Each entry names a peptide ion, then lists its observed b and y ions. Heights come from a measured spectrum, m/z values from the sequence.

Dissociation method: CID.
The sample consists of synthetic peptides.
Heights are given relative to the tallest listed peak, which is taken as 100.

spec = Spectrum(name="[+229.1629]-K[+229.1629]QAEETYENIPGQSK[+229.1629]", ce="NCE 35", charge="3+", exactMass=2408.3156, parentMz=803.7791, mzs=[373.224, 376.276, 429.766, 458.287, 463.308, 522.808, 573.332, 587.428, 591.366, 632.840, 648.388, 654.864, 715.487, 719.385, 745.441, 747.885, 776.406, 786.524, 832.948, 858.525, 881.475, 972.568, 974.015, 1017.531, 1044.609, 1101.610, 1437.763, 1551.806, 1664.890], intensities=[7, 3, 1, 2, 4, 2, 6, 1, 1, 1, 5, 6, 2, 12, 86, 3, 78, 5, 100, 3, 2, 4, 4, 3, 1, 2, 1, 1, 5], annotation=["y(5)++", "y(1)", "y(6)++", "b(4)++", "y(2)", "b(5)++", "b(6)++", "b(1)", "y(3)", "y(9)++", "y(4)", "b(7)++", "b(2)", "b(8)++", "y(5)", "y(11)++", "b(9)++", "b(3)", "b(10)++", "y(6)", "b(11)++", "y(7)", "b(13)++", "b(14)++", "b(5)", "y(8)", "b(8)", "b(9)", "b(10)"])

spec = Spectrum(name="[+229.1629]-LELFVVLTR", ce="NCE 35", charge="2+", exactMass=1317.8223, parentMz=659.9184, mzs=[244.663, 276.167, 343.254, 389.251, 472.297, 488.319, 585.381, 587.388, 732.449, 734.456, 831.518, 847.540, 930.586, 976.583, 1043.670, 1144.718], intensities=[3, 5, 38, 9, 73, 17, 41, 21, 64, 42, 100, 70, 100, 88, 38, 21], annotation=["y(4)++", "y(2)", "b(1)", "y(3)", "b(2)", "y(4)", "b(3)", "y(5)", "b(4)", "y(6)", "b(5)", "y(7)", "b(6)", "y(8)", "b(7)", "b(8)"])

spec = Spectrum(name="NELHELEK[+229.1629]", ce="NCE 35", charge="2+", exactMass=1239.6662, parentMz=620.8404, mzs=[244.093, 247.622, 357.177, 376.276, 433.206, 442.756, 494.236, 499.298, 505.318, 563.819, 623.278, 736.362, 747.445, 865.405, 884.504, 997.588], intensities=[8, 4, 16, 90, 8, 78, 35, 49, 73, 14, 4, 37, 100, 24, 59, 4], annotation=["b(2)", "b(4)++", "b(3)", "y(1)", "b(7)++", "y(5)++", "b(4)", "y(6)++", "y(2)", "y(7)++", "b(5)", "b(6)", "y(4)", "b(7)", "y(5)", "y(6)"])

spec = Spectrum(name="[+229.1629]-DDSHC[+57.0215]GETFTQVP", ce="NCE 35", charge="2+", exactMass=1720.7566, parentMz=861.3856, mzs=[345.197, 460.224, 639.767, 684.315, 689.291, 690.290, 754.320, 803.854, 821.404, 844.346, 1030.410, 1278.526], intensities=[2, 2, 2, 2, 1, 3, 26, 100, 2, 5, 2, 2], annotation=["b(1)", "b(2)", "b(9)++", "b(4)", "y(12)++", "b(10)++", "b(11)++", "b(12)++", "y(7)", "b(5)", "b(7)", "b(9)"])

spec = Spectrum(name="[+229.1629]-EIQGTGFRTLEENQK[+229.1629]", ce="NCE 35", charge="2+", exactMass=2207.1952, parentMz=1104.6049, mzs=[359.213, 376.276, 472.297, 504.334, 600.355, 618.377, 657.377, 697.385, 725.896, 731.399, 747.420, 758.425, 776.420, 795.920, 804.931, 815.446, 852.941, 868.960, 876.462, 916.971, 925.502, 962.514, 989.547, 1090.594, 1118.616, 1219.663, 1246.695, 1332.747, 1393.764, 1450.785, 1461.790, 1551.833, 1590.833, 1608.854, 1704.875, 1736.913, 1832.934, 1849.997], intensities=[11, 10, 9, 7, 11, 24, 7, 1, 3, 5, 31, 5, 3, 8, 5, 7, 4, 5, 11, 18, 100, 7, 14, 8, 7, 3, 6, 5, 4, 9, 29, 4, 22, 15, 7, 4, 10, 9], annotation=["b(1)", "y(1)", "b(2)", "y(2)", "b(3)", "y(3)", "b(4)", "y(9)++", "y(10)++", "b(11)++", "y(4)", "b(5)", "y(11)++", "b(12)++", "y(12)++", "b(6)", "b(13)++", "y(13)++", "y(5)", "b(14)++", "y(14)++", "b(7)", "y(6)", "y(7)", "b(8)", "b(9)", "y(8)", "b(10)", "y(9)", "y(10)", "b(11)", "y(11)", "b(12)", "y(12)", "b(13)", "y(13)", "b(14)", "y(14)"])

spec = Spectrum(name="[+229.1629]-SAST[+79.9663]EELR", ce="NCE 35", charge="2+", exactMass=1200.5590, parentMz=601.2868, mzs=[175.119, 288.203, 317.202, 388.239, 417.246, 475.271, 546.288, 656.285, 727.302, 785.328, 814.334, 885.371, 914.371, 1027.455], intensities=[6, 100, 5, 8, 23, 5, 67, 4, 1, 6, 3, 3, 44, 13], annotation=["y(1)", "y(2)", "b(1)", "b(2)", "y(3)", "b(3)", "y(4)", "b(4)", "y(5)", "b(5)", "y(6)", "y(7)", "b(6)", "b(7)"])

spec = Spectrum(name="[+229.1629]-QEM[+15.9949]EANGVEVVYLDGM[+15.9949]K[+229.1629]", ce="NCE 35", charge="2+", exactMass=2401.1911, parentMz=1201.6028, mzs=[487.271, 580.333, 695.360, 699.381, 763.349, 808.444, 884.953, 948.429, 971.507, 1070.575, 1104.519, 1169.644, 1233.562, 1298.686, 1332.630, 1431.699, 1454.776, 1594.762, 1822.873], intensities=[2, 6, 1, 2, 1, 1, 2, 1, 4, 2, 3, 100, 2, 2, 2, 3, 3, 1, 5], annotation=["b(2)", "y(3)", "y(4)", "y(10)++", "b(4)", "y(5)", "y(14)++", "b(6)", "y(6)", "y(7)", "b(8)", "y(8)", "b(9)", "y(9)", "b(10)", "b(11)", "y(11)", "b(12)", "b(14)"])

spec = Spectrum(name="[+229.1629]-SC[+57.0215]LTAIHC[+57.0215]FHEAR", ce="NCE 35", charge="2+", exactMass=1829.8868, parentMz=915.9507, mzs=[317.202, 375.199, 477.233, 478.711, 506.776, 512.258, 586.791, 590.317, 621.296, 659.326, 660.326, 691.365, 728.855, 757.853, 762.402, 793.376, 819.357, 828.895, 875.486, 956.416, 1012.545, 1069.500, 1140.537, 1172.575, 1241.584, 1319.644, 1354.668, 1456.703, 1514.699, 1585.745, 1656.782], intensities=[20, 7, 21, 1, 9, 11, 10, 33, 8, 30, 8, 45, 23, 10, 86, 59, 49, 54, 100, 100, 42, 59, 53, 19, 79, 23, 24, 38, 45, 41, 54], annotation=["b(1)", "y(3)", "b(2)", "y(7)++", "b(7)++", "y(4)", "b(8)++", "b(3)", "y(10)++", "y(5)", "b(9)++", "b(4)", "b(10)++", "y(12)++", "b(5)", "b(11)++", "y(6)", "b(12)++", "b(6)", "y(7)", "b(7)", "y(8)", "y(9)", "b(8)", "y(10)", "b(9)", "y(11)", "b(10)", "y(12)", "b(11)", "b(12)"])

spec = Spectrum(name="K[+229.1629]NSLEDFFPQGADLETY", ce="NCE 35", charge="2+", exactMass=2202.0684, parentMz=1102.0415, mzs=[472.308, 559.340, 640.282, 672.424, 711.320, 746.885, 768.341, 782.404, 801.467, 839.917, 896.400, 916.494, 960.981, 993.452, 1011.505, 1063.562, 1140.521, 1210.631, 1287.589, 1307.683, 1402.616, 1435.742, 1492.763, 1531.659, 1563.800, 1678.827, 1791.911], intensities=[1, 2, 1, 2, 8, 2, 4, 3, 8, 4, 6, 10, 6, 77, 37, 23, 12, 100, 3, 2, 1, 9, 1, 1, 5, 2, 1], annotation=["b(2)", "b(3)", "y(5)", "b(4)", "y(6)", "b(11)++", "y(7)", "b(12)++", "b(5)", "b(13)++", "y(8)", "b(6)", "b(15)++", "y(9)", "b(16)++", "b(7)", "y(10)", "b(8)", "y(11)", "b(9)", "y(12)", "b(10)", "b(11)", "y(13)", "b(12)", "b(13)", "b(14)"])

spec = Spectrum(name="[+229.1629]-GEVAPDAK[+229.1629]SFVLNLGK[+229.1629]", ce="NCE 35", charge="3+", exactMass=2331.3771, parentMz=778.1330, mzs=[287.192, 376.276, 416.234, 433.297, 515.303, 546.381, 586.340, 613.861, 657.377, 660.424, 683.393, 730.911, 732.471, 767.990, 780.445, 798.419, 825.503, 836.987, 869.457, 872.577, 874.030, 894.009, 909.548, 950.551, 959.082, 979.062, 1019.645, 1023.604, 1106.677, 1559.883], intensities=[3, 9, 27, 28, 28, 18, 35, 15, 23, 33, 1, 21, 10, 21, 15, 100, 4, 23, 4, 19, 38, 33, 17, 18, 27, 6, 12, 6, 18, 1], annotation=["b(1)", "y(1)", "b(2)", "y(2)", "b(3)", "y(3)", "b(4)", "b(8)++", "b(9)++", "y(4)", "b(5)", "b(10)++", "y(9)++", "y(10)++", "b(11)++", "b(6)", "y(11)++", "b(12)++", "b(7)", "y(6)", "y(12)++", "b(13)++", "y(13)++", "b(14)++", "y(14)++", "b(15)++", "y(7)", "y(15)++", "y(8)", "b(11)"])

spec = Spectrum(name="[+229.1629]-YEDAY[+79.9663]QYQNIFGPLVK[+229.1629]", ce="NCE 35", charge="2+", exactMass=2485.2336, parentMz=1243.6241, mzs=[376.276, 393.234, 475.344, 522.276, 588.428, 637.303, 685.481, 708.340, 742.502, 889.571, 951.370, 982.990, 1002.655, 1079.428, 1116.698, 1244.756, 1370.550, 1407.820, 1484.593, 1535.878, 1597.677, 1744.746, 1778.908, 1801.767, 1849.945, 1964.972], intensities=[23, 4, 16, 13, 2, 66, 44, 12, 86, 100, 20, 1, 25, 30, 31, 1, 32, 21, 29, 9, 64, 55, 7, 25, 30, 6], annotation=["y(1)", "b(1)", "y(2)", "b(2)", "y(3)", "b(3)", "y(4)", "b(4)", "y(5)", "y(6)", "b(5)", "y(14)++", "y(7)", "b(6)", "y(8)", "y(9)", "b(8)", "y(10)", "b(9)", "y(11)", "b(10)", "b(11)", "y(12)", "b(12)", "y(13)", "y(14)"])

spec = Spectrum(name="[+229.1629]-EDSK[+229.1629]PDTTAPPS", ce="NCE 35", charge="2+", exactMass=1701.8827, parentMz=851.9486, mzs=[300.155, 359.213, 371.193, 474.240, 565.808, 573.288, 616.332, 666.856, 688.315, 702.375, 750.901, 785.368, 799.427, 918.530, 1130.609, 1229.657, 1231.657, 1332.705, 1403.742], intensities=[25, 2, 1, 13, 55, 2, 3, 15, 14, 100, 13, 5, 18, 8, 11, 6, 3, 3, 40], annotation=["y(3)", "b(1)", "y(4)", "b(2)", "b(6)++", "y(6)", "b(7)++", "b(8)++", "y(7)", "b(9)++", "b(10)++", "y(8)", "b(11)++", "b(4)", "b(6)", "y(10)", "b(7)", "b(8)", "b(9)"])

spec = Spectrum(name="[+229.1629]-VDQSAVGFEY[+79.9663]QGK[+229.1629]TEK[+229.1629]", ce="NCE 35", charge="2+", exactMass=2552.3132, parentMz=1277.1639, mzs=[376.276, 444.266, 505.318, 572.324, 606.366, 659.356, 730.393, 829.462, 862.937, 886.483, 912.471, 947.989, 963.624, 974.484, 991.505, 1020.645, 1025.008, 1033.552, 1055.535, 1089.530, 1113.048, 1148.704, 1162.594, 1391.734, 1405.624, 1520.776, 1533.682, 1590.704, 1667.845, 1724.866, 1823.934, 1894.972, 1947.962, 1982.004], intensities=[13, 66, 9, 28, 15, 33, 49, 80, 7, 30, 5, 18, 26, 19, 12, 44, 13, 37, 9, 11, 23, 34, 78, 31, 11, 16, 10, 4, 11, 100, 27, 19, 9, 17], annotation=["y(1)", "b(2)", "y(2)", "b(3)", "y(3)", "b(4)", "b(5)", "b(6)", "y(10)++", "b(7)", "y(11)++", "y(12)++", "y(4)", "b(13)++", "y(13)++", "y(5)", "b(14)++", "b(8)", "y(14)++", "b(15)++", "y(15)++", "y(6)", "b(9)", "y(7)", "b(10)", "y(8)", "b(11)", "b(12)", "y(9)", "y(10)", "y(11)", "y(12)", "b(13)", "y(13)"])